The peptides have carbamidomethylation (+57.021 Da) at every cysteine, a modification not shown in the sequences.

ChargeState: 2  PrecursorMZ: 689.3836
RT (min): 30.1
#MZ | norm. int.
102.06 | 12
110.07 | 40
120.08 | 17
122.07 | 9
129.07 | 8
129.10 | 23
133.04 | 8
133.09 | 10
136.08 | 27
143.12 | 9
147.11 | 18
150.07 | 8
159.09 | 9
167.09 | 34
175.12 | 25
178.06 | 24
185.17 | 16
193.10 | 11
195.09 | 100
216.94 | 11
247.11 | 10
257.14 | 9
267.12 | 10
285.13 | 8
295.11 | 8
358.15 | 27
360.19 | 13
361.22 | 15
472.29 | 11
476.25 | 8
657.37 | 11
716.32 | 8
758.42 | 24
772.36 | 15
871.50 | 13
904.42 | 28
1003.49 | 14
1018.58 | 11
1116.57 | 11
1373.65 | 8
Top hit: LVM[Oxidation]FLTNAPSIR
Match probability: 0.99
Modified residues: oxidation on M3
Molecular formula: C62H104N16O17S
Monoisotopic mass: 1376.7486 Da
Precursor mass error: +2.9 ppm
Explained intensity: 22%
Backbone bonds with an ion: 6 of 11
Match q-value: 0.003
Protein match: Lysine--tRNA ligase (H312_01264, A0A059F2Q1)
Position in protein: 486-497
Species: Anncaliia algerae
Observed mass: 1376.753 Da
Residues whose order the peaks leave open: L1-M3, N7-A8, P9-I11
Assigned peaks:
175.12	y1
758.42	y7
120.08	imm(F)
185.17	a2
871.50	y8
360.19	b3
1018.58	y9
657.37	y6
472.29	y4
476.25	int FLTN

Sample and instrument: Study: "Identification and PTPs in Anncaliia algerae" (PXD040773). The analysed material came from Anncaliia algerae. Sample conditions: material: purified polar tubes from germinated spores; extract: total extract: 2.5% SDS with 100 mM DTT. Protease used: trypsin. Instrument: Q Exactive HF, HCD.